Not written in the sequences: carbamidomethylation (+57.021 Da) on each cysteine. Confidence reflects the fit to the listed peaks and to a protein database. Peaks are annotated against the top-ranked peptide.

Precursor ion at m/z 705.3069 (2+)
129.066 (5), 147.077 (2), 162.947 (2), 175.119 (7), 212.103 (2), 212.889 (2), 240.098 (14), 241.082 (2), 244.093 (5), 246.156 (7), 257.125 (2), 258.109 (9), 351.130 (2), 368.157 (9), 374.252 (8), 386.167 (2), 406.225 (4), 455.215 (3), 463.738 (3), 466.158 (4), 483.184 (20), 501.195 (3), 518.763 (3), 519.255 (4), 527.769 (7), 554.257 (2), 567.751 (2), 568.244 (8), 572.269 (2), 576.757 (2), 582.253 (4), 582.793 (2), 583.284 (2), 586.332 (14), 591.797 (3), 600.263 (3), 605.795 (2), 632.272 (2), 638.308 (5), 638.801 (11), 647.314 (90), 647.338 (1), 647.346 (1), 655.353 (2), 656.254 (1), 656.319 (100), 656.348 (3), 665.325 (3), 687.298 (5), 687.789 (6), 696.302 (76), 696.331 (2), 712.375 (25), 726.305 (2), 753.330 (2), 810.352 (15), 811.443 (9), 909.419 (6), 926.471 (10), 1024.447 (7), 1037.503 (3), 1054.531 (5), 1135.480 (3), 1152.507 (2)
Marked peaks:
y1	175.12
b2-H2O	240.10
b2-NH3	241.08
int QD	244.09
y2	246.16
int QQ	257.13
b2	258.11
b3-H2O	368.16
y3	374.25
b3	386.17
y8-H3PO4²⁺	406.23
y8²⁺	455.22
y9-H3PO4²⁺	463.74
b4-H2O	483.18
b4	501.20
y10-H3PO4²⁺	527.77
y10-H2O²⁺	567.75
y10-NH3²⁺	568.24
a5	572.27
y10²⁺	576.76
b5-H2O	582.25
y5	586.33
y11-H3PO4²⁺	591.80
b5	600.26
y11-NH3²⁺	632.27
y6-H3PO4	655.35
p-H3PO4²⁺	656.32
p-H2O²⁺	696.30
y7-H3PO4	712.38
b7-H3PO4	726.31
y6	753.33
y7	810.35
y8-H3PO4	811.44
y8	909.42
y9-H3PO4	926.47
y9	1024.45
y10-H3PO4	1054.53
y10-NH3	1135.48
y10	1152.51
Candidate: EQQDVGS(+79.97)PDKAR (prob. 99%)
Formula: C53H89N18O25P
Precursor mass error: +0.6 ppm
Bonds covered: 9 of 11
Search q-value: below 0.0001
Observed mass: 1408.599 Da
Order not shown by the fragments: E1-Q2, P8-D9

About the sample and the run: Organism: Homo sapiens. The proteins underwent trypsin digestion. Fragment spectra were generated by HCD and measured on Q Exactive HF.